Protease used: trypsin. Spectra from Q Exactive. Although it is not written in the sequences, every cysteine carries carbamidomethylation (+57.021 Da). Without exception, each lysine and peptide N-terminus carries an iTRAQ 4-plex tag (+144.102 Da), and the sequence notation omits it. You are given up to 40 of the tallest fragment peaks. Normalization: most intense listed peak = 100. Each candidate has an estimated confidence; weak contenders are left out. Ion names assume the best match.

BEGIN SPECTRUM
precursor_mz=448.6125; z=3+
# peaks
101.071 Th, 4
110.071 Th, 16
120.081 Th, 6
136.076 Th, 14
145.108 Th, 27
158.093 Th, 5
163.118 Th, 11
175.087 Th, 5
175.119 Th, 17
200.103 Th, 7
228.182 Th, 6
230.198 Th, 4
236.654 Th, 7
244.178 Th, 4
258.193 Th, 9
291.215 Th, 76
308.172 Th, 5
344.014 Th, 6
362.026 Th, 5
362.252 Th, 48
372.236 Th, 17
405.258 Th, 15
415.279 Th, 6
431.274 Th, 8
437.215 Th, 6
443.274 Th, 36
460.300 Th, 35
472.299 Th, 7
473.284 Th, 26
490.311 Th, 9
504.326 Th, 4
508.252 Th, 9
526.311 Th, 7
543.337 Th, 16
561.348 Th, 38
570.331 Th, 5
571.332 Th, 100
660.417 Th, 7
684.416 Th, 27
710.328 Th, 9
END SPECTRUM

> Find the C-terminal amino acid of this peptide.
Lysine (K).

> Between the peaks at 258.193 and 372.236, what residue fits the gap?
A residue mass of 114.043, that of asparagine (N), matches the observed gap of 114.043.

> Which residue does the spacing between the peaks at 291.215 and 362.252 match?
A difference of 71.037 is observed; it matches alanine (A), residue mass 71.037.

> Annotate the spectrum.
[(291.215, "y1 +K"), (362.252, "y2 +A"), (490.311, "y3 +Q"), (561.348, "y4 +A"), (660.417, "y5 +V"), (258.193, "b1 +I"), (372.236, "b2 +N"), (443.274, "b3 +A"), (571.332, "b4 +Q"), (684.416, "b5 +I"), (472.299, "y3-18"), (473.284, "y3-17"), (543.337, "y4-18"), (230.198, "a1"), (415.279, "a3"), (200.103, "int(AQ)"), (101.071, "immonium Q"), (145.108, "whole tag")]

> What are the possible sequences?
INAQIVAQAK
Match probability: 99%

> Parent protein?
Phosphoglycerate kinase 2 (Pgk2, P09041), residues 323 to 332.

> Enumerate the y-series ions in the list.
y1, y2, y3, y4 and y5.

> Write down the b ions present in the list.
b1, b2, b3, b4 and b5.